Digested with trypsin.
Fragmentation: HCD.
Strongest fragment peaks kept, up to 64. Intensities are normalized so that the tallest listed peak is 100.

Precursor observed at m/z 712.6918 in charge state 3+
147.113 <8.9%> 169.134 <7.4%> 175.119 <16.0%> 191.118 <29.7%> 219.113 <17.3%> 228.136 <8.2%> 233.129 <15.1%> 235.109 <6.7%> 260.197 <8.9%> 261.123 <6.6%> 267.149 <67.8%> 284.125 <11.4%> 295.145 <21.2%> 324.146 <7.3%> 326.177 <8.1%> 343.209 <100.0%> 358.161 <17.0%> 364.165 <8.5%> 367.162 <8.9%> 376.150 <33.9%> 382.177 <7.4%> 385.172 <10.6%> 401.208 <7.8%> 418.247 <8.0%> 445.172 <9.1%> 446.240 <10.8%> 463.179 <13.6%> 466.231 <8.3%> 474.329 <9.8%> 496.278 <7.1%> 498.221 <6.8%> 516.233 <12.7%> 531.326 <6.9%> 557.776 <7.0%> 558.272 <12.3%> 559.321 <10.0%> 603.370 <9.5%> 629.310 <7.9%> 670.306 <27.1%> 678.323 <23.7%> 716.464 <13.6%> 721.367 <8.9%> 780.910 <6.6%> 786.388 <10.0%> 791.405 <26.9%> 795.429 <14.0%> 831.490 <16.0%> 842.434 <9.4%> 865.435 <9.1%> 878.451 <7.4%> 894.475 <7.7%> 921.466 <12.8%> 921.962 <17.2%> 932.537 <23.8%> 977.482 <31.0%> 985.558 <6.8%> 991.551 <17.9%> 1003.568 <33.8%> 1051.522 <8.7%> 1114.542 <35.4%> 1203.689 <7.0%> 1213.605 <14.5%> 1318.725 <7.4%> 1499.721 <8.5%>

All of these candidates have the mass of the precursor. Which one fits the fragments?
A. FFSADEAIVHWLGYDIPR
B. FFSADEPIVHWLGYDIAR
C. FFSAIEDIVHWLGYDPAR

Answer C: FFSAIEDIVHWLGYDPAR. In terms of matched b and y ions, the counts are 5 for A, 6 for B and 13 for C.

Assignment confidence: 0.99
Peak identities:
y3 343.209
a2 267.149
y9 1114.542
internal-YDP 376.150
y8 977.482
y7 791.405
y6 678.323
b2 295.145
y16++ isotope 921.962
internal-IED 358.161
y1 175.119
y10 1213.605
y16++ 921.466
internal-DPA 284.125
y14++ 842.434
y12++ 721.367
b3-H2O 364.165
b3 382.177
internal-HW 324.146
y9++ 557.776
internal-FS 235.109
Probably co-isolated: AFIGGLPYDSIATDIETILK [z=3] - y1 147.113, b2 219.113, y2 260.197, b5 446.240, y4 474.329, b6 559.321, y5 603.370, y7 831.490, y8 932.537, y9 1003.568, y11 1203.689